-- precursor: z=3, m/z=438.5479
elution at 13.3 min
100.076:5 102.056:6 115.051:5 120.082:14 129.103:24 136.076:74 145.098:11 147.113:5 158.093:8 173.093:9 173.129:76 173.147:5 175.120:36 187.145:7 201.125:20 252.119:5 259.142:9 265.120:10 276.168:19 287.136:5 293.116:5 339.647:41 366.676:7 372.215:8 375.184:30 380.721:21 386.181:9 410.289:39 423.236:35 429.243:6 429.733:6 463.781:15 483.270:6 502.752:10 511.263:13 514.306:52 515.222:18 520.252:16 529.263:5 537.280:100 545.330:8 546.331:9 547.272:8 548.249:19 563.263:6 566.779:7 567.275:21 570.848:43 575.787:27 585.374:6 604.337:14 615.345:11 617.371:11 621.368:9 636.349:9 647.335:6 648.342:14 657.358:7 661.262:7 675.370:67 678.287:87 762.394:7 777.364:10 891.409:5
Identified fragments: [(102.056, "Imm-E"), (120.082, "Imm-F"), (136.076, "Imm-Y"), (158.093, "y1-17"), (175.120, "y1"), (259.142, "y2-17"), (265.120, "a2"), (276.168, "y2"), (293.116, "b2"), (339.647, "b5(2+)"), (386.181, "int. RND"), (423.236, "y3"), (502.752, "y8-17(2+)"), (511.263, "y8(2+)"), (515.222, "int. ERND"), (520.252, "y4-17"), (537.280, "y4"), (563.263, "b4"), (566.779, "y9-18(2+)"), (567.275, "y9-17(2+)"), (575.787, "y9(2+)"), (636.349, "y5"), (661.262, "b5-17"), (678.287, "b5"), (777.364, "b6"), (891.409, "b7")]
Candidates: {"YERNDVNFTR": "confident"}
Mods: none
Elemental formula: C56H84N18O19
Bonds covered: 8 of 9
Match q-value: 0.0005
Measured neutral mass: 1312.622 Da
Residues whose order the peaks leave open: R3-N4

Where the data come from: Species of origin: Desulfofundulus sp. TPOSR. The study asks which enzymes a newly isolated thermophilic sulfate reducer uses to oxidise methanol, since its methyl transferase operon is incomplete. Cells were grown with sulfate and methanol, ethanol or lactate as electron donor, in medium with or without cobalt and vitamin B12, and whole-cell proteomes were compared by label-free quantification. Conditions of this sample: strain: TPOSR (DSM 110707); genome: GCF_011393055.1; material: cells; treatment: methanol (20 mM) as electron donor; time: mid-exponential phase. The proteins underwent trypsin digestion. Acquisition: HCD on Orbitrap Exploris 480.